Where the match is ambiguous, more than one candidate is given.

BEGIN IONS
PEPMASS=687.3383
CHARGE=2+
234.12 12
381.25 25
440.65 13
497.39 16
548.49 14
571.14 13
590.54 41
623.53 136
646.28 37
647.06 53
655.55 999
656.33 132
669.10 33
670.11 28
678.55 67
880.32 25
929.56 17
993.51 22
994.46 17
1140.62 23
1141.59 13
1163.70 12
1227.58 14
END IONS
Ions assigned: 234.12 is y2 +SK, 381.25 is y3 +F, 880.32 is b7, 993.51 is b8 +I, 1140.62 is b9 +F, 1227.58 is b10 +S, 623.53 is y5-H2O, 678.55 is precursor-H2O 2+, 994.46 is b8 isotope, 1141.59 is b9 isotope
Proposed sequence: RPM[Oxidation]NAFM[Oxidation]IFSK, probability 0.90
Formula: C61H96N16O16S2; Calculated monoisotopic mass: 1372.6632 Da; Matched intensity: 20%; Cleavages seen: 4 of 10; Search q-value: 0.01; Protein match: Protein capicua homolog (CIC, Q96RK0); Residues: 1111-1121; Protein's organism: Homo sapiens; Neutral mass: 1372.662 Da; Stretches of unproven order: R1-M7

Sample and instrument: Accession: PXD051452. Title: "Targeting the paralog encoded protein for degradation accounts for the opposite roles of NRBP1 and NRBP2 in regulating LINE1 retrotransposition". The sample is from Homo sapiens. Enzyme used for proteolysis: trypsin. The fragment scans are low resolution (about ±0.5 m/z).